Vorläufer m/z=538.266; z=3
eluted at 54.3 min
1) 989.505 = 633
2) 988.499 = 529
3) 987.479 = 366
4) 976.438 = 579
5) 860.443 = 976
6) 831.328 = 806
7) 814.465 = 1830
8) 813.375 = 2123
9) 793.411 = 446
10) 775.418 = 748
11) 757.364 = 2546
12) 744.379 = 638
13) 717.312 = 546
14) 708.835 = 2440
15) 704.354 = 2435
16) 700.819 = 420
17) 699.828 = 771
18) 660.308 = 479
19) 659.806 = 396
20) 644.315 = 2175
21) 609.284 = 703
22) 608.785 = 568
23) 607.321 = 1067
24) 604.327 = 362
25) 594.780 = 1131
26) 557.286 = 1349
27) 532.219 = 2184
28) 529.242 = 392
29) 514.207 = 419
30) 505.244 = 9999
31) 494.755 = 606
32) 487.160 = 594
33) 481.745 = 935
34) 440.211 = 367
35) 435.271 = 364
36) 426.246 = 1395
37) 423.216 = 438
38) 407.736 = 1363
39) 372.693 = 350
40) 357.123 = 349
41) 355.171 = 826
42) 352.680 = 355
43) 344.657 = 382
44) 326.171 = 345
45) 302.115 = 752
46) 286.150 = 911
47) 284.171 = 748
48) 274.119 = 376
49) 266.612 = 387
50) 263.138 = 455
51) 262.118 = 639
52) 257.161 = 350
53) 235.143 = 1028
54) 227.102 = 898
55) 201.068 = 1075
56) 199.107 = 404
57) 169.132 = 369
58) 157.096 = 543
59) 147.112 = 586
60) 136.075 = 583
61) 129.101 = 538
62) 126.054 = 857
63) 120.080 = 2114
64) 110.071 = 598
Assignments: y3 = 435.271; y5 = 607.321; y6 = 744.379; y6²⁺ = 372.693; y8 = 987.479; y10²⁺ = 594.780; y11²⁺ = 644.315; y12²⁺ = 708.835; y13²⁺ = 757.364; y13³⁺ = 505.244; b3 = 326.171; y9-NH3²⁺ = 529.242; y12-H2O²⁺ = 699.828; b6-NH3 = 609.284; a2 = 169.132; int PEVN = 440.211; H immonium = 110.071; F immonium = 120.080
Putative IDs:
* VPEVNSGWHGDFIR [99%]
Modifications: none
Elemental formula: C73H105N21O21
Matched intensity: 42%
Bonds covered: 8 of 13
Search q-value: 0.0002
Neutral mass: 1611.776 Da
Specificity: one end was not made by the enzyme
Order not fixed by the main ion series: N5-S6, G7-W8, G10-D11, F12-R14

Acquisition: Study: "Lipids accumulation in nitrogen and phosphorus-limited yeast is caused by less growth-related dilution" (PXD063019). Species listed for the study: Yarrowia lipolytica and Rhodotorula toruloides. Experimental condition: strain: IFO0880; material: cells; method: label-free data-dependent acquisition, Orbitrap Fusion Lumos. Enzyme: trypsin. These are HCD spectra.